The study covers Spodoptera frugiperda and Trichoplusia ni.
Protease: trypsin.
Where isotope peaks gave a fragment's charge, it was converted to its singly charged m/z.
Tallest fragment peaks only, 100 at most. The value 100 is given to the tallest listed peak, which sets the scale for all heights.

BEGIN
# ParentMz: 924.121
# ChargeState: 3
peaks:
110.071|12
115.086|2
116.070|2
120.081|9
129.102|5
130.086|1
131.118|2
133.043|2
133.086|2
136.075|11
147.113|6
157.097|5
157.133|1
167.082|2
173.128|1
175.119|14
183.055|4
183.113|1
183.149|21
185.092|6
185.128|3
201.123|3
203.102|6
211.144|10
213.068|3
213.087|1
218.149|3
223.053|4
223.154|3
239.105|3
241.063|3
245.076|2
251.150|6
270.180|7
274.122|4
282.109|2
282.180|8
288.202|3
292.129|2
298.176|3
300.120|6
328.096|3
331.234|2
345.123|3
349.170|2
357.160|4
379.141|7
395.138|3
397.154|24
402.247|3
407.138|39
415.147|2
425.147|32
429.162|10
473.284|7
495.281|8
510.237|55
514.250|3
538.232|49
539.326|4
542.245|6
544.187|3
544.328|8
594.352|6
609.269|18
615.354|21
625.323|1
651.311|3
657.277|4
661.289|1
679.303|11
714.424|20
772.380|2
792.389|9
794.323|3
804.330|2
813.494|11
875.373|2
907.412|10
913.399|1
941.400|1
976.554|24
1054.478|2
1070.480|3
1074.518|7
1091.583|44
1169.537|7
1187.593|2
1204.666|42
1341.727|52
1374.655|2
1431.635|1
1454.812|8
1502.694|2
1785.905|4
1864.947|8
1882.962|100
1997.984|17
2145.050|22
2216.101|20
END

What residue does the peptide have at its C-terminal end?
Arginine, written R.

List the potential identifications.
C(cam)PSPLAFDPSDELHLDYVVAAANLR
Estimated confidence: firm, 99%
Runners-up: n/a

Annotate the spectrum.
[(110.071, "imm H"), (120.081, "imm F"), (133.043, "a1+"), (136.075, "imm Y"), (157.097, "int(PS-CO)"), (157.133, "int(LA-CO)"), (167.082, "int(PS-H2O)"), (175.119, "y1+"), (183.149, "int(PL-CO)"), (185.092, "int(PS)"), (185.128, "int(LA)"), (211.144, "int(PL)"), (213.087, "int(DP)"), (223.154, "int(LH-CO)"), (245.076, "int(DE)"), (251.150, "int(LH)"), (270.180, "int(VVA)"), (282.109, "int(DPS-H2O)"), (282.180, "int(PLA)"), (288.202, "y2+"), (298.176, "int(SPL)"), (300.120, "int(DPS)"), (345.123, "b3+"), (402.247, "y3+"), (415.147, "int(DPSD)"), (429.162, "int(PSDE)"), (473.284, "y4+"), (542.245, "int(PSDEL)"), (615.354, "y6+"), (679.303, "int(PSDELH)"), (714.424, "y7+"), (813.494, "y8+"), (976.554, "y9+"), (1091.583, "y10+"), (1204.666, "y11+"), (1341.727, "y12+"), (1454.812, "y13+"), (1785.905, "y16+"), (1864.947, "y17-H2O+"), (1882.962, "y17+"), (1997.984, "y18+"), (2145.050, "y19+"), (2216.101, "y20+")]